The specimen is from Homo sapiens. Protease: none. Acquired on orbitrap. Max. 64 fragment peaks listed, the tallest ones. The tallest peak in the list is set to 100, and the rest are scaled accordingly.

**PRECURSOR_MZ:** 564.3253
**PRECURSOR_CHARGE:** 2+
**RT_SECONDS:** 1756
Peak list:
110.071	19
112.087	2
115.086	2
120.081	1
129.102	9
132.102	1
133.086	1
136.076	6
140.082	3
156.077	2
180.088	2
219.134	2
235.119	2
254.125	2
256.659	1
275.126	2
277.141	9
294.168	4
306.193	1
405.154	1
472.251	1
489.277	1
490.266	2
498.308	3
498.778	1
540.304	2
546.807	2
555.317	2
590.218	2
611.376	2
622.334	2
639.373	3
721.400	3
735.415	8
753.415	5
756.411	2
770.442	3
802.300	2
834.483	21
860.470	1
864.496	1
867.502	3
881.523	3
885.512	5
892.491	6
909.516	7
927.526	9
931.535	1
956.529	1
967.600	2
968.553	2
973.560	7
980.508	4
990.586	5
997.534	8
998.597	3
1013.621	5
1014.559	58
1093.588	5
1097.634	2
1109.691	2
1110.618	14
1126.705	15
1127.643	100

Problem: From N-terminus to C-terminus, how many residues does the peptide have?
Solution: Its length is 9 residues.

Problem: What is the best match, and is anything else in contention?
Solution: {"HRVFVNRSL": 0.99}

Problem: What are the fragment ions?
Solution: 110.071 imm H, 112.087 imm R-NH3, 120.081 imm F, 132.102 y1, 219.134 y2, 277.141 b2-NH3, 294.168 b2, 472.251 y4-NH3, 489.277 y4, 490.266 b8-NH3++, 498.778 b8++, 540.304 b4, 555.317 precursor-H2O++, 611.376 a5, 639.373 b5, 735.415 y6, 753.415 b6, 834.483 y7, 881.523 a7, 892.491 b7-NH3, 909.516 b7, 973.560 y8-NH3, 990.586 y8, 1127.643 precursor